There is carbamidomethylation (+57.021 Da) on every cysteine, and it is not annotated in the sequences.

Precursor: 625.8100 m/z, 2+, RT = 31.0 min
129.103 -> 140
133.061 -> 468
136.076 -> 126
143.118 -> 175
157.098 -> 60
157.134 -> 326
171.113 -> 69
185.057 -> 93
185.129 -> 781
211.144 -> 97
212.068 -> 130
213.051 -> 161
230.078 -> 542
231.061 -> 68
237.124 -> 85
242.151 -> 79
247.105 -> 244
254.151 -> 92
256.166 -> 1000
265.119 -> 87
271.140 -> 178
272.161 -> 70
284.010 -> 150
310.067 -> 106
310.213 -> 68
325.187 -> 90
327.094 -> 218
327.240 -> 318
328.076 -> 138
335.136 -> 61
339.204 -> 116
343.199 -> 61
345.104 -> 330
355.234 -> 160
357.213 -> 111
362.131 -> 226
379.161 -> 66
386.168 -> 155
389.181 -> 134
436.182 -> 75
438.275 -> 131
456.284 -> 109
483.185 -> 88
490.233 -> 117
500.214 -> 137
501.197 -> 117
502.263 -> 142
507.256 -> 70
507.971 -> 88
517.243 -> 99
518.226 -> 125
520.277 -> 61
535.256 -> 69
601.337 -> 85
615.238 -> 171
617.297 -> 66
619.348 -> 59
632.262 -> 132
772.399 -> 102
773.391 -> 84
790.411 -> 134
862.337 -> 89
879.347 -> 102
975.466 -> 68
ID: LAAVTYNGVDNN, probability 99%
Mods: none
Share of listed intensity explained: 75%
Protein: Septin-7 (SEPTIN7, Q16181)
Position in protein: 314-325
Organism: Homo sapiens
Residues the ladder does not order: L1-A2
Fragment assignments:
256.166,b3
185.129,b2
230.078,y2-NH3
133.061,y1
345.104,y3-NH3
157.134,a2
327.240,a4
247.105,y2
362.131,y3
271.140,int NGV
143.118,int AV-CO
615.238,y6-NH3
355.234,b4
386.168,int NGVD
129.103,int GV-CO
500.214,y5-H2O
790.411,b8
632.262,y6
438.275,b5-H2O
136.076,immonium Y
518.226,y5
501.197,y5-NH3
456.284,b5
772.399,b8-H2O
879.347,y8-NH3
254.151,int AVT-H2O
265.119,int TY
601.337,b6-H2O
237.124,int TY-CO
773.391,b8-NH3
242.151,int AAV
436.182,int TYNG
272.161,int AVT
171.113,int AV
379.161,int TYN
617.297,prec-NH3(2+)
343.199,int AAVT
335.136,int YNG
157.098,int GV
619.348,b6

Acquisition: The sample originates from Homo sapiens. Acquired with HCD fragmentation.